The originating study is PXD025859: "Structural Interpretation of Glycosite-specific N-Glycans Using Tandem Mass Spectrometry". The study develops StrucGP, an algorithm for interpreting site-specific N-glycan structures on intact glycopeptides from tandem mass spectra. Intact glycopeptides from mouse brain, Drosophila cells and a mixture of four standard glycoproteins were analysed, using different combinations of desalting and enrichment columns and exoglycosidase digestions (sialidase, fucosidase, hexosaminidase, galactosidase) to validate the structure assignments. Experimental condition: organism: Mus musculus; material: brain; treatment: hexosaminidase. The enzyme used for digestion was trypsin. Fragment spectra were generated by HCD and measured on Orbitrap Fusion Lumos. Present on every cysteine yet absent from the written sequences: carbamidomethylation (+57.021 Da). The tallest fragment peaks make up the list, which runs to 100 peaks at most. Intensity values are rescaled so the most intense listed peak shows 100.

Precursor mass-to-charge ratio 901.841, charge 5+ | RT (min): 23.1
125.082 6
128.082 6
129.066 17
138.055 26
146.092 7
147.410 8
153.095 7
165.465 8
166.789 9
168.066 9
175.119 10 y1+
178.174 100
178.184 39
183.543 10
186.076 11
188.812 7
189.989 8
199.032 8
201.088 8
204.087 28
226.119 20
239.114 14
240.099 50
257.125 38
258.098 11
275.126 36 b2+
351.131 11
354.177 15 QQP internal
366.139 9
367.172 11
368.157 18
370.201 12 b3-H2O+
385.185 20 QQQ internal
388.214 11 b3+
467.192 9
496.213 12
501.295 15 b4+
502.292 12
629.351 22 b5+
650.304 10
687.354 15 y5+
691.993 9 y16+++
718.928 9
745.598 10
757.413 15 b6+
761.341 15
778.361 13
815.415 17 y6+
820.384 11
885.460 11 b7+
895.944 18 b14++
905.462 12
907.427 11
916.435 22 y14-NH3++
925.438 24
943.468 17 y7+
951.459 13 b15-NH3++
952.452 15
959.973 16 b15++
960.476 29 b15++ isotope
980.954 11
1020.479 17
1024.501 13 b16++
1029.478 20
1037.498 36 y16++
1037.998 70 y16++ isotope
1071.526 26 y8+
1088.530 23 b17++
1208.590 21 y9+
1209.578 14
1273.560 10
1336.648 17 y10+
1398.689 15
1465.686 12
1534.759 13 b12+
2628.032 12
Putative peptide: HHLLQQQQQQQHQQQQ(+0.98)QQQPQQQQQQHQQQQQQQR (30%); HHLLQQQQQQQHQQQQQQQPQQQQQ(+0.98)QHQQQQQQQR (20%); HHLLQQQQQQQHQQQQQQQPQQQQQQHQQQQQQQR picked at isotope +1 (10%); HHLLQQQQQQQHQQQ(+0.98)QQQQPQQQQQQHQQQQQQQR (10%)
Observed mass: 4504.169 Da